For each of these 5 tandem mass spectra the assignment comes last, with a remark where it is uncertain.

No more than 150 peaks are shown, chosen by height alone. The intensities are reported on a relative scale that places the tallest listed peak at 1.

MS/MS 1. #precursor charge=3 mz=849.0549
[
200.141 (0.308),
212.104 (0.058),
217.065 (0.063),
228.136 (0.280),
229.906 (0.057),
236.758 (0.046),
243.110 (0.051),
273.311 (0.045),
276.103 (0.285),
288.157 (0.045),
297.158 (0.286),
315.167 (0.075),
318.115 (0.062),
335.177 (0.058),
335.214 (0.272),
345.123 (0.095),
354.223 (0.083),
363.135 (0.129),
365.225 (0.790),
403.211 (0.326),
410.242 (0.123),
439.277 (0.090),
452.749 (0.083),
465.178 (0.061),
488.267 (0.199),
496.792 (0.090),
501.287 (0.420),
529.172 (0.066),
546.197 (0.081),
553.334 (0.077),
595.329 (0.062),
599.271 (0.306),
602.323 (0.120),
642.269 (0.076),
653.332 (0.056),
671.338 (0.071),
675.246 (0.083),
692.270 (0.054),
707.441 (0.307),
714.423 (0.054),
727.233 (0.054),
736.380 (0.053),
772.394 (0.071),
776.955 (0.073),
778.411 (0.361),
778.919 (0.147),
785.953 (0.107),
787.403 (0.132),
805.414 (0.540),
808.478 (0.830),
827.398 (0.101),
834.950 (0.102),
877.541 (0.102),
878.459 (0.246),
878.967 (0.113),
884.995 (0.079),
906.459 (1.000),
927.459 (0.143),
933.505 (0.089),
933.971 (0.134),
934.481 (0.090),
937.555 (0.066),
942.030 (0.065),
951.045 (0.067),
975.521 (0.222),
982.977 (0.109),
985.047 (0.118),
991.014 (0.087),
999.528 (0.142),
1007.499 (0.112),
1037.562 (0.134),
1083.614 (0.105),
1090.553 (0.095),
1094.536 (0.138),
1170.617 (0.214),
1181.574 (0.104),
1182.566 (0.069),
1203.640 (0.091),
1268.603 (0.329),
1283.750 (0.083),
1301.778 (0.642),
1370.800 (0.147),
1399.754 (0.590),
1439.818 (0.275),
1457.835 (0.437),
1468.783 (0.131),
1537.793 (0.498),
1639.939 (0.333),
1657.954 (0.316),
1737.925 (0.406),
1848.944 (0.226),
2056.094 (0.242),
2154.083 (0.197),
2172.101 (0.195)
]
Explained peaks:
- b3-CH4SO, 212.10
- internal-NQ, 243.11
- b3, 276.10
- internal-SIS, 288.16
- b4-H2O, 345.12
- y6-H3PO4++, 354.22
- b4, 363.14
- y3, 365.23
- y6++, 403.21
- y8-H3PO4++, 439.28
- y7++, 452.75
- internal-ISS[+79.9663]P, 465.18
- y8++, 488.27
- y9-H3PO4++, 496.79
- b6-H2O, 546.20
- y10-H3PO4++, 553.33
- y10++, 602.32
- b7-NH3, 675.25
- b7, 692.27
- y6-H3PO4, 707.44
- y14-H3PO4++, 778.41
- y14-H3PO4++ isotope, 778.92
- y6-H2O, 787.40
- y6, 805.41
- y14++, 827.40
- y15-H3PO4++, 834.95
- y8-H3PO4, 877.54
- y16-H3PO4++, 878.46
- y16-H3PO4++ isotope, 878.97
- y16++, 927.46
- y8, 975.52
- y17-NH3++, 982.98
- y18-H3PO4++, 999.53
- y9, 1090.55
- y10, 1203.64
- y12-H3PO4, 1301.78
- y12, 1399.75
- y13-H3PO4, 1468.78
- y20-H3PO4, 2172.10
Best hit: AGM[+15.9949]SSNQSISS[+79.9663]PVLDAVPR[+6.0201]T[+79.9663]PSR[+6.0201] (probable) / AGM[+15.9949]SSNQSIS[+79.9663]SPVLDAVPR[+6.0201]T[+79.9663]PSR[+6.0201] (unlikely)
PTMs: oxidation on M3, phosphorylation on S11, a heavy SILAC label on R19, phosphorylation on T20 and a heavy SILAC label on R23
Mass error: -2.1 ppm
Protein: Serine/arginine repetitive matrix protein 2 (SRRM2, Q9UQ35)

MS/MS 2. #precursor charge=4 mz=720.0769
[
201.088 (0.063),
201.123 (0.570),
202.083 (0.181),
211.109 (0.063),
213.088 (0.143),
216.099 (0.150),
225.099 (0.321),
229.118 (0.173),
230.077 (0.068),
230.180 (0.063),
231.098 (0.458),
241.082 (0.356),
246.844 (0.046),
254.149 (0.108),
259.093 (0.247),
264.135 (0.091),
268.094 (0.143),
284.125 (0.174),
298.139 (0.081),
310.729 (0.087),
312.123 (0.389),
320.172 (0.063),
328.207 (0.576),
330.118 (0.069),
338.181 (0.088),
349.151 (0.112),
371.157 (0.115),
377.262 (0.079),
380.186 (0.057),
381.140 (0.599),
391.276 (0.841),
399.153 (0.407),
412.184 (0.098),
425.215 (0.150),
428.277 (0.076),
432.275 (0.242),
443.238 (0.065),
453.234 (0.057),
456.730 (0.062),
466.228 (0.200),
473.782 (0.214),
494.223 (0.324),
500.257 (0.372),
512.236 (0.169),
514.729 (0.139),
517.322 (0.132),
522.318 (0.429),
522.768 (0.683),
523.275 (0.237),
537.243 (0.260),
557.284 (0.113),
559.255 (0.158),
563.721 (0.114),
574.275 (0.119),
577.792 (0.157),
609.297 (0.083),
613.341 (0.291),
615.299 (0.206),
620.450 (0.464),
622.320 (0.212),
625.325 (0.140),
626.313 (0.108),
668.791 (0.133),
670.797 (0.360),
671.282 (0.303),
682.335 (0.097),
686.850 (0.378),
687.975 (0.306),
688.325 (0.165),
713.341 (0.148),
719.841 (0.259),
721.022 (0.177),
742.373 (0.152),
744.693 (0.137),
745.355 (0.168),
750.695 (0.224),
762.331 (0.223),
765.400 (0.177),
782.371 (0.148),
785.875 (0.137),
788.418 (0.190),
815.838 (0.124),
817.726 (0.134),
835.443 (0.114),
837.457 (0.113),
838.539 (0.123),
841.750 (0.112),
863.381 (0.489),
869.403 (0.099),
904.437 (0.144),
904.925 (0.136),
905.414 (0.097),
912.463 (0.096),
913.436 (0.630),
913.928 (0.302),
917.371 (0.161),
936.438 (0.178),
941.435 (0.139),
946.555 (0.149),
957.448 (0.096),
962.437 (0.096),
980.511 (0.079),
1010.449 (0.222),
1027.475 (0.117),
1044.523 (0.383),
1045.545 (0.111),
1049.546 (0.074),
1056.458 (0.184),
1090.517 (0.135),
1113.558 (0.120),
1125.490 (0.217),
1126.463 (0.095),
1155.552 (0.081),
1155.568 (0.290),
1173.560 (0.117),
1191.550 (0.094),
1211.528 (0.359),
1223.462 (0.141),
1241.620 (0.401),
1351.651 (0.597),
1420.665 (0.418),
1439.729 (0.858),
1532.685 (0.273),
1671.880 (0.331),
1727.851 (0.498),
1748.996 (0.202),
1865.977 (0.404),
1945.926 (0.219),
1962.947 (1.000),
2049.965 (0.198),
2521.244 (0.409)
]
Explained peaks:
- a2, 231.10
- b2-H2O, 241.08
- b2, 259.09
- y5++, 310.73
- b3-H2O, 312.12
- internal-LSH-H2O, 320.17
- internal-LSH, 338.18
- y3, 391.28
- b4-H2O, 399.15
- b8-H2O++, 425.22
- y8-H3PO4++, 473.78
- b5-H2O, 512.24
- y8++, 522.77
- y9-H2O++, 577.79
- y5, 620.45
- b6-H2O, 625.33
- y13-H3PO4++, 785.88
- y16-H3PO4++, 913.44
- b17++, 917.37
- b9-H2O, 936.44
- y8-H3PO4, 946.56
- y16++, 962.44
- y8, 1044.52
- b11-H2O, 1090.52
- y9-NH3, 1155.57
- b12-H2O, 1191.55
- y10-H3PO4, 1241.62
- y18-H3PO4, 2049.97
- y23-H3PO4, 2521.24
Best hit: EEASLLSHSPGTSNQS[+79.9663]QPC[+57.0215]S[+79.9663]PK[+4.0251]PIR[+6.0201] (possible) / EEASLLSHSPGTS[+79.9663]NQSQPC[+57.0215]S[+79.9663]PK[+4.0251]PIR[+6.0201] (unlikely)
Protein: mRNA (2'-O-methyladenosine-N(6)-)-methyltransferase (PCIF1, Q9H4Z3)

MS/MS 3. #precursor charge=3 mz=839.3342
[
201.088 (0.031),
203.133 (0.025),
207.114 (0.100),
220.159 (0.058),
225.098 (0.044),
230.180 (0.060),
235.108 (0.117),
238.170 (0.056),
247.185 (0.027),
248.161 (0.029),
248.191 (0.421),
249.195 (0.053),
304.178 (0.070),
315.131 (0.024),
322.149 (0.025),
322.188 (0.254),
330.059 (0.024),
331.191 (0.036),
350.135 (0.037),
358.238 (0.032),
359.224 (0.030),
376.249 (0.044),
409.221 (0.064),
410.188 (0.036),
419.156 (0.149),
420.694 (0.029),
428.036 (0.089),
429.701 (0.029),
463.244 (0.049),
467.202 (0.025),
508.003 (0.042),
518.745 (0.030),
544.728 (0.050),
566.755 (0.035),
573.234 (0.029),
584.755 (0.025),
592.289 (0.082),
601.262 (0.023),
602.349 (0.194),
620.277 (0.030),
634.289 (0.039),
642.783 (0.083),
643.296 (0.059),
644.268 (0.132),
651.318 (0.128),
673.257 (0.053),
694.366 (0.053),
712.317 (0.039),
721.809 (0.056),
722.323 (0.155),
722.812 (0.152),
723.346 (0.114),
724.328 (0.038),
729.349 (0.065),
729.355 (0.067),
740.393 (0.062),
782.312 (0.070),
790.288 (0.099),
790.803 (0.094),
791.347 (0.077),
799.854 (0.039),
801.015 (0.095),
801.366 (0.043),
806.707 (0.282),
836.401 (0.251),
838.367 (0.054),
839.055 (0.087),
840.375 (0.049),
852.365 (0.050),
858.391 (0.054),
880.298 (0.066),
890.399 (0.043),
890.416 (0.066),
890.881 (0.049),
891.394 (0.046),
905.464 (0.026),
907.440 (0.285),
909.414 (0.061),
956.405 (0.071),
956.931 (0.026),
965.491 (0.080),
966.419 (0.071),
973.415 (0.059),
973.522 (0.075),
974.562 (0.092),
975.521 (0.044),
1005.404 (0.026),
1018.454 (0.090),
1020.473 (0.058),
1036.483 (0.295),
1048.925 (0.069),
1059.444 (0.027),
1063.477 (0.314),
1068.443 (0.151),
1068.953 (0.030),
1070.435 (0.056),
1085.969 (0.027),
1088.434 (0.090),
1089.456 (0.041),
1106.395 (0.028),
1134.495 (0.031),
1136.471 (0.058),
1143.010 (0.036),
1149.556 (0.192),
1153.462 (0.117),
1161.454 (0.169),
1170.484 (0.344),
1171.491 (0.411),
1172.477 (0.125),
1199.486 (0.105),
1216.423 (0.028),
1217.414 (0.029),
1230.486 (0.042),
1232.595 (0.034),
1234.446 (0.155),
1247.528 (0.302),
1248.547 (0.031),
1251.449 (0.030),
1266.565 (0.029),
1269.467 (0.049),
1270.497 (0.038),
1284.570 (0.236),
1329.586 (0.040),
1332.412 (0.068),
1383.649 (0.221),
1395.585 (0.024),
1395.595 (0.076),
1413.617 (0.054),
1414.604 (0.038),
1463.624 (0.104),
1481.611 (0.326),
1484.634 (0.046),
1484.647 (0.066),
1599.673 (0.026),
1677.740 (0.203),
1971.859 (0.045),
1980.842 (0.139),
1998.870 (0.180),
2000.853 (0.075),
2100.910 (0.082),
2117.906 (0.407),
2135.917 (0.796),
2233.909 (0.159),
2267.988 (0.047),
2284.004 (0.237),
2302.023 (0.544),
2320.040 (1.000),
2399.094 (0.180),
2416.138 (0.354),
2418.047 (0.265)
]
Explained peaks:
- y2-H3PO4, 220.16
- b3-H2O, 304.18
- b3, 322.19
- b4, 409.22
- b8-NH3++, 410.19
- y7-H3PO4++, 429.70
- y4-H3PO4, 463.24
- b10++, 518.75
- y9-H3PO4++, 544.73
- y5-H3PO4, 592.29
- b6-NH3, 634.29
- b6, 651.32
- y6-H3PO4, 729.35
- b8, 836.40
- y7-H3PO4, 858.39
- b9-NH3, 890.42
- b9, 907.44
- y8-H3PO4, 973.42
- y17-H3PO4++, 1005.40
- b10, 1036.48
- y18-H3PO4++, 1048.93
- y9-H3PO4, 1088.43
- b11, 1149.56
- b12-H3PO4, 1232.60
- y10-H3PO4, 1269.47
- b18-H3PO4, 1971.86
- y19-H3PO4, 2233.91
Best hit: ALHSNQANAELT[+79.9663]DDEHENES[+79.9663]K[+4.0251] (confident)
PTMs: phosphorylation on T12, phosphorylation on S20 and a SILAC label on K21
Mass error: -1.3 ppm
Protein: Centrosomal protein of 162 kDa (CEP162, Q5TB80)

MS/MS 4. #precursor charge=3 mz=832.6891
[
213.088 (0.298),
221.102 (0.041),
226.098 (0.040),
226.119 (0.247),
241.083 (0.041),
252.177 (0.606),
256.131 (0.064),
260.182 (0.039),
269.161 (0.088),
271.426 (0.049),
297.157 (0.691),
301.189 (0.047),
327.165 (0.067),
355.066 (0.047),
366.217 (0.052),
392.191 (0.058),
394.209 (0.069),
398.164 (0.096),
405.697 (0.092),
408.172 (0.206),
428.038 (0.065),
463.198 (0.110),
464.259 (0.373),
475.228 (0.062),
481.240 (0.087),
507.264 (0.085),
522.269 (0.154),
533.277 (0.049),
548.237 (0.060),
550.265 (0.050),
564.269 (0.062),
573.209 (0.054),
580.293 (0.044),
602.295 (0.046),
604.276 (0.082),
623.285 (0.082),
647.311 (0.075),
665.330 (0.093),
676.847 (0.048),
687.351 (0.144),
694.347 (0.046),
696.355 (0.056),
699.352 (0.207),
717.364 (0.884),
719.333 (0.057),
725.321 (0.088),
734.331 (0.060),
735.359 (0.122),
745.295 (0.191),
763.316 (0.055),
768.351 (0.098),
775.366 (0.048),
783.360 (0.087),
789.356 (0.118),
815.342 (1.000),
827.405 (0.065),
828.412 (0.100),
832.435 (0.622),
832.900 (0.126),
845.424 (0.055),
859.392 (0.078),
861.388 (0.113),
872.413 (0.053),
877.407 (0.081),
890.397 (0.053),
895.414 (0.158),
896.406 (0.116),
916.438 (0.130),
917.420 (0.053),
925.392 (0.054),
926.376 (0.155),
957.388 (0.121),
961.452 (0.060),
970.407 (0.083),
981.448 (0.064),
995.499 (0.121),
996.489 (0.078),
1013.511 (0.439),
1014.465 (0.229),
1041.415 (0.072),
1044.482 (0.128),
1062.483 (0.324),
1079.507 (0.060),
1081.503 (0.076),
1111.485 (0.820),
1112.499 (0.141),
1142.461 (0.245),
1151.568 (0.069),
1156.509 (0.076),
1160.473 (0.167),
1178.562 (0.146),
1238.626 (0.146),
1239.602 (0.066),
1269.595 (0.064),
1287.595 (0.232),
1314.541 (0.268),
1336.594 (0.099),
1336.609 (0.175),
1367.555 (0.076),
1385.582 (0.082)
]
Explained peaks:
- internal-PD, 213.09
- internal-QP, 226.12
- y2, 252.18
- internal-TPG, 256.13
- internal-PAQ, 297.16
- internal-PGAT, 327.17
- internal-PAQP, 394.21
- b5, 398.16
- y7++, 408.17
- y8-H2O++, 463.20
- y4, 464.26
- internal-PAQPS, 481.24
- y10-H3PO4++, 507.26
- internal-PGAPAQ, 522.27
- y5-H3PO4, 533.28
- y7-H3PO4, 717.36
- y14++, 719.33
- b10-H3PO4, 789.36
- y7, 815.34
- y8-H3PO4, 845.42
- b11-H3PO4, 890.40
- y8-H2O, 925.39
- y8-NH3, 926.38
- b12-H3PO4, 961.45
- y10-H3PO4, 1013.51
- b12-H2O, 1041.42
- b13-H3PO4, 1062.48
- y10, 1111.49
- b13-H2O, 1142.46
- b13, 1160.47
- y13-H3PO4, 1238.63
- b16-H3PO4, 1287.60
- b15, 1314.54
- y13, 1336.59
- b16-H2O, 1367.56
- b16, 1385.58
Best hit: GGAPDPS[+79.9663]PGATATPGAPAQPSS[+79.9663]PDAR[+6.0201] (likely)

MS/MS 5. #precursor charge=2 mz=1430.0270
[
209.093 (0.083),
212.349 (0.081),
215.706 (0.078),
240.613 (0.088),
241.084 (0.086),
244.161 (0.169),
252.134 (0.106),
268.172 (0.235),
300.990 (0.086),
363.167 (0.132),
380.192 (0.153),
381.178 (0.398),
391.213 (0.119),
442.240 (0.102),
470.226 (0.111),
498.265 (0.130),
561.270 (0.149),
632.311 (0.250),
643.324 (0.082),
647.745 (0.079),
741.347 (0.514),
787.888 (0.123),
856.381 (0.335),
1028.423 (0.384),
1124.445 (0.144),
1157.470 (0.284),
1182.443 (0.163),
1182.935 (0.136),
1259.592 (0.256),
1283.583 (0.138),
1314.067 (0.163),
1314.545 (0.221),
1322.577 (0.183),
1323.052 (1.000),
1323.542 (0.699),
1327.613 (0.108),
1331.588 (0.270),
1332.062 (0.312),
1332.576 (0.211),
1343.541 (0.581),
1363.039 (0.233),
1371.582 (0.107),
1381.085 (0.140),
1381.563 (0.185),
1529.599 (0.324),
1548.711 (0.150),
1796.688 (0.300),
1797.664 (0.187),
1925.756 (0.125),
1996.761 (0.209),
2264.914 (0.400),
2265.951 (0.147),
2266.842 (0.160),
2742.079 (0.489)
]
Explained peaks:
- b2-NH3, 209.09
- y2, 268.17
- b4-H2O, 380.19
- b4-NH3, 381.18
- internal-PTAAE, 470.23
- y4, 498.27
- y7, 741.35
- y8, 856.38
- y10, 1028.42
- y11, 1157.47
- y23-H3PO4++, 1182.44
- y23-H3PO4++ isotope, 1182.94
- y13, 1343.54
- y15, 1529.60
- y22-H3PO4, 2266.84
Best hit: QPATPTAAES[+79.9663]S[+79.9663]EGEGEEGDDGGETESR[+6.0201] (unlikely) / QPATPT[+79.9663]AAES[+79.9663]SEGEGEEGDDGGETESR[+6.0201] (unlikely) / QPATPT[+79.9663]AAESS[+79.9663]EGEGEEGDDGGETESR[+6.0201] (unlikely)
Protein: ATPase WRNIP1 (WRNIP1, Q96S55)

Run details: The sample was prepared from Homo sapiens. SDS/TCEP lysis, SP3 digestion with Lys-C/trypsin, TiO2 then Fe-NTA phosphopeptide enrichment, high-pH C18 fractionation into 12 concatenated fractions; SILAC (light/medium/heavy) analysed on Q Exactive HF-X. Peptides were produced with trypsin as the protease. Measurements were performed with Q Exactive HF-X as the instrument. Peaks come from MaxQuant's processed lists, in which most multiply charged fragments are given as 1+.